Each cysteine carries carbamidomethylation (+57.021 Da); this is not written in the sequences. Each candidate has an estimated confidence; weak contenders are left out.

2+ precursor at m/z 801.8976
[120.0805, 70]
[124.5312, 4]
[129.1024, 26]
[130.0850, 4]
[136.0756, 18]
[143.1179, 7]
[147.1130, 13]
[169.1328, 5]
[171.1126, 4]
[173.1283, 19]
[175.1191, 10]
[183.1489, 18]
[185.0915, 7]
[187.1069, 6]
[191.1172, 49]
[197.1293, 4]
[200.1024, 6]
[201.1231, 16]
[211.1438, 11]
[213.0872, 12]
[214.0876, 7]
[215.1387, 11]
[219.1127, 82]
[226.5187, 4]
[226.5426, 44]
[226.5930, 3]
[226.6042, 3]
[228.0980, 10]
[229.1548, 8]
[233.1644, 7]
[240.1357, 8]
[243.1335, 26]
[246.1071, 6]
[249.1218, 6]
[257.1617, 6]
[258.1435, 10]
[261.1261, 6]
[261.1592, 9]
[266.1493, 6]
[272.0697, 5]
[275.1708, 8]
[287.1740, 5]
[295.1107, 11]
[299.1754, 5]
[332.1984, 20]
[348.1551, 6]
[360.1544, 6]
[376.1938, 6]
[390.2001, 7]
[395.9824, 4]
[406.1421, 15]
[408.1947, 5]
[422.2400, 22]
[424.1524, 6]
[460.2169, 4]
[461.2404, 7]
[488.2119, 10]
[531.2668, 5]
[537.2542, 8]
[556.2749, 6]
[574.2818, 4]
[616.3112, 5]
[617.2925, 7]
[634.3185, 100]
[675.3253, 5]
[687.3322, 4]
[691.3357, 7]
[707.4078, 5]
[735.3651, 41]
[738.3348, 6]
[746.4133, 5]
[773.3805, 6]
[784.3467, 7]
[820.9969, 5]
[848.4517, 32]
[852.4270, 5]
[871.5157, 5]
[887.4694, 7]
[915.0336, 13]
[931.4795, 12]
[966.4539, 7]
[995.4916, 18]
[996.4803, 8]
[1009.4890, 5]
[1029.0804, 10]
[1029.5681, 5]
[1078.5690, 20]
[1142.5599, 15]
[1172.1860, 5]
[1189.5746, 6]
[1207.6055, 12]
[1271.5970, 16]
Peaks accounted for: 147.1130 (y1+); 275.1708 (y2+); 422.2400 (y3+); 634.3185 (y5+); 735.3651 (y6+); 848.4517 (y7+); 995.4916 (y8+); 1142.5599 (y9+); 1271.5970 (y10+); 219.1127 (b2+); 332.1984 (b3+); 461.2404 (b4+); 129.1024 (y1-H2O+); 130.0850 (y1-NH3+); 257.1617 (y2-H2O+); 258.1435 (y2-NH3+); 616.3112 (y5-H2O+); 617.2925 (y5-NH3+); 1207.6055 (y10-CH4SO+); 191.1172 (a2+); 185.0915 (PD-CO internal); 197.1293 (LT-H2O internal); 213.0872 (PD internal); 215.1387 (LT internal); 233.1644 (FI-CO internal); 243.1335 (IE internal); 261.1261 (M[+15.9949]L internal); 261.1592 (FI internal); 295.1107 (FM[+15.9949] internal); 360.1544 (PDF internal); 390.2001 (FIE internal); 406.1421 (EFM[+15.9949]-H2O internal); 408.1947 (FM[+15.9949]L internal); 424.1524 (EFM[+15.9949] internal); 488.2119 (PDFQ internal); 120.0805 (imm. F)
Suggested sequence: AFIEFM[+15.9949]LTPDFQK - 99%
Modifications: oxidation on M6 | Chemical formula: C76H111N15O21S | Error: +0.4 ppm | Explained intensity: 61% | Bonds covered: 10 of 12 | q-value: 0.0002 | Taxon: Fervidobacterium pennivorans | Precursor neutral mass: 1601.781 Da | Order not shown by the fragments: A1-F2, P9-D10

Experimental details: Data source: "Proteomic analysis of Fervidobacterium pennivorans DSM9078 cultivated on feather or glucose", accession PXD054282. Sampled organism(s): Fervidobacterium pennivorans DSM 9078. Protein cleavage by trypsin. Instrument | Orbitrap Exploris 480.